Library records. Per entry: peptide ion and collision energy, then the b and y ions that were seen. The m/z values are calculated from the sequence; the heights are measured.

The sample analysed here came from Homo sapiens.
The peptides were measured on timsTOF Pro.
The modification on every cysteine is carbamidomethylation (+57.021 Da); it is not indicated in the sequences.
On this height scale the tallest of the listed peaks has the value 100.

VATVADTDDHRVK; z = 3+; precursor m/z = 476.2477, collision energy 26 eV
246.181 18 y(2)
327.688 35 y(5)²⁺
385.201 17 y(6)²⁺
402.282 24 y(3)
435.725 36 y(7)²⁺
493.239 71 y(8)²⁺
528.757 100 y(9)²⁺
539.341 43 y(4)
578.291 53 y(10)²⁺
628.815 53 y(11)²⁺
654.368 39 y(5)
664.334 43 y(12)²⁺
769.395 28 y(6)
870.443 38 y(7)
888.395 12 b(9)
985.470 30 y(8)
1056.507 7 y(9)
1155.575 8 y(10)

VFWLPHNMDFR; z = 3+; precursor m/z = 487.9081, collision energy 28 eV
322.187 64 y(2)
410.182 97 y(6)²⁺
433.223 96 b(3)
437.214 21 y(3)
458.708 79 y(7)²⁺
515.250 100 y(8)²⁺
568.255 73 y(4)
608.290 10 y(9)²⁺
682.298 96 y(5)
819.357 67 y(6)
916.409 63 y(7)
1029.493 67 y(8)

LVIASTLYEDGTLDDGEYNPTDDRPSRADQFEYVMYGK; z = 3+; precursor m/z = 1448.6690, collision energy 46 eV
213.160 100 b(2)
397.281 77 b(4)
597.307 27 y(5)
698.445 50 b(7)
1105.578 30 b(10)
1164.539 27 y(9)
1376.135 42 b(25)²⁺
1591.704 6 y(27)²⁺

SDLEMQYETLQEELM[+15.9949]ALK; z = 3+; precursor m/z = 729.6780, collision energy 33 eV
316.150 65 b(3)
331.234 69 y(3)
445.193 81 b(4)
478.269 8 y(4)
489.252 100 y(8)²⁺
576.233 64 b(5)
591.353 48 y(5)
704.292 52 b(6)
720.396 73 y(6)
849.439 66 y(7)
867.355 34 b(7)
977.497 62 y(8)
1090.581 8 y(9)
1097.446 31 b(9)
1191.629 43 y(10)

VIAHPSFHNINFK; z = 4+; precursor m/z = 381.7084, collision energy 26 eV
294.181 75 y(2)
386.709 90 y(6)²⁺
408.224 30 y(3)
518.309 70 b(5)
521.308 45 y(4)
552.285 19 y(9)²⁺
635.351 100 y(5)
772.410 84 y(6)
1006.510 23 y(8)

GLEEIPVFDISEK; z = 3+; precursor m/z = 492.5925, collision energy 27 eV
363.187 100 y(3)
429.198 40 b(4)
476.271 46 y(4)
591.298 91 y(5)
738.367 37 y(6)
738.403 56 b(7)
934.488 27 y(8)